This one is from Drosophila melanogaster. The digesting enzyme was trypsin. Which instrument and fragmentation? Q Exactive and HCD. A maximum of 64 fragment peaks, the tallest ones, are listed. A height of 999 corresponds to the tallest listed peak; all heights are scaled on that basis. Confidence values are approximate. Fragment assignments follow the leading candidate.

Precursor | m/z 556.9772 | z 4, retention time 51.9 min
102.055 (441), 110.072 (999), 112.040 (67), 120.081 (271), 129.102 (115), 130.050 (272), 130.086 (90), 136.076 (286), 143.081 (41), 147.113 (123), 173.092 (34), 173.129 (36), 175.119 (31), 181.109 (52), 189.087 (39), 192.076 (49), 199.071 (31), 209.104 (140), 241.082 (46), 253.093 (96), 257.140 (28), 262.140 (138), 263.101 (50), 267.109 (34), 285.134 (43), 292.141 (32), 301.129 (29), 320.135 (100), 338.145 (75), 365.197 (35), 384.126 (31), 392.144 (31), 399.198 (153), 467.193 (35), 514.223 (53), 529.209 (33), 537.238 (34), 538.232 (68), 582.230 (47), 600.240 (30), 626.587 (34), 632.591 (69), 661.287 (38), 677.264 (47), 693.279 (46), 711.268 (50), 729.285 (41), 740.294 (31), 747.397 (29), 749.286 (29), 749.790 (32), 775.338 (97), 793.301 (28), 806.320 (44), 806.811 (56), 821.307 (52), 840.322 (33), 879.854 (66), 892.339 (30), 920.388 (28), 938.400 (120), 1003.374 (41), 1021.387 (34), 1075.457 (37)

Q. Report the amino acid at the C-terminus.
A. Lysine (K)

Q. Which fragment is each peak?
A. 147.113 [y1], 262.140 [y2], 399.198 [y3], 514.223 [y4], 775.338 [y6], 938.400 [y7], 1075.457 [y8], 538.232 [y8++], 806.320 [y12++], 879.854 [y13++], 632.591 [y14+++], 130.050 [b1], 729.285 [b6], 1021.387 [b8], 129.102 [y1-H2O], 130.086 [y1-NH3], 920.388 [y7-H2O], 740.294 [y11-NH3++], 241.082 [b2-H2O], 711.268 [b6-H2O], 840.322 [b7-H2O], 1003.374 [b8-H2O], 102.055 [a1], 181.109 [int. AH-CO], 209.104 [int. AH], 253.093 [int. DH], 257.140 [int. HF-CO], 263.101 [int. FD], 267.109 [int. EH], 285.134 [int. HF], 301.129 [int. HY], 320.135 [int. EAH-H2O], 338.145 [int. EAH], 392.144 [int. FDE], 110.072 [imm(H)], 120.081 [imm(F)], 136.076 [imm(Y)]

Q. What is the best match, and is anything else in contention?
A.
  [Acetyl]-SEAHFDEYEHYNFDHDK (0.99)

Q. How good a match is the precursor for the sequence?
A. The calculated value is m/z 556.9765, and the resulting error is +1.2 ppm.